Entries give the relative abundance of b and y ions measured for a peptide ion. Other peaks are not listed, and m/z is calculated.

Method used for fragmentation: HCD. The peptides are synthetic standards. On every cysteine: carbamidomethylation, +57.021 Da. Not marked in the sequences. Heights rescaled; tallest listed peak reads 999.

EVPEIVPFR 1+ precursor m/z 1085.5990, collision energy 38
175.12(905) <y(1)+>; 229.12(234) <b(2)+>; 326.17(250) <b(3)+>; 419.24(999) <y(3)+>; 455.21(343) <b(4)+>; 518.31(265) <y(4)+>; 568.30(328) <b(5)+>; 631.39(702) <y(5)+>; 667.37(62) <b(6)+>; 857.49(390) <y(7)+>
956.56(453) <y(8)+>

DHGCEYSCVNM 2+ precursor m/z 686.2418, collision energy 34
150.06(609) <y(1)+>; 253.09(609) <b(2)+>; 264.10(929) <y(2)+>; 300.10(30) <b(5)++>; 310.11(180) <b(3)+>; 363.17(60) <y(3)+>; 381.63(200) <b(6)++>; 425.15(200) <b(7)++>; 470.15(350) <b(4)+>; 505.16(30) <b(8)++>
599.19(999) <b(5)+>; 762.25(999) <b(6)+>; 849.28(500) <b(7)+>; 1009.31(609) <b(8)+>; 1108.38(260) <b(9)+>

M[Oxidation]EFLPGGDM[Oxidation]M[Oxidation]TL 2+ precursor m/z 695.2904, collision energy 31
132.10(40) <y(1)+>; 233.15(60) <y(2)+>; 277.09(519) <b(2)+>; 380.18(20) <y(3)+>; 424.15(999) <b(3)+>; 527.22(30) <y(4)+>; 537.24(150) <b(4)+>; 853.34(410) <y(8)+>; 863.36(60) <b(8)+>; 966.43(30) <y(9)+>
1010.40(40) <b(9)+>

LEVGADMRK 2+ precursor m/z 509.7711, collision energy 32
147.11(70) <y(1)+>; 243.13(999) <b(2)+>; 303.21(20) <y(2)+>; 310.66(30) <y(5)++>; 339.17(140) <y(6)++>; 342.20(40) <b(3)+>; 388.71(509) <y(7)++>; 434.25(380) <y(3)+>; 453.23(110) <y(8)++>; 549.28(110) <y(4)+>
620.32(100) <y(5)+>; 677.34(779) <y(6)+>; 776.41(819) <y(7)+>; 872.43(20) <b(8)+>; 905.45(130) <y(8)+>

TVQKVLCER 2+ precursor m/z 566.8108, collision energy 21
175.12(100) <y(1)+>; 201.12(220) <b(2)+>; 329.18(310) <b(3)+>; 402.72(30) <y(6)++>; 457.28(90) <b(4)+>; 464.19(160) <y(3)+>; 466.75(999) <y(7)++>; 516.29(50) <y(8)++>; 556.35(250) <b(5)+>; 577.28(460) <y(4)+>
669.43(80) <b(6)+>; 676.34(470) <y(5)+>; 804.44(440) <y(6)+>; 932.50(350) <y(7)+>; 958.50(40) <b(8)+>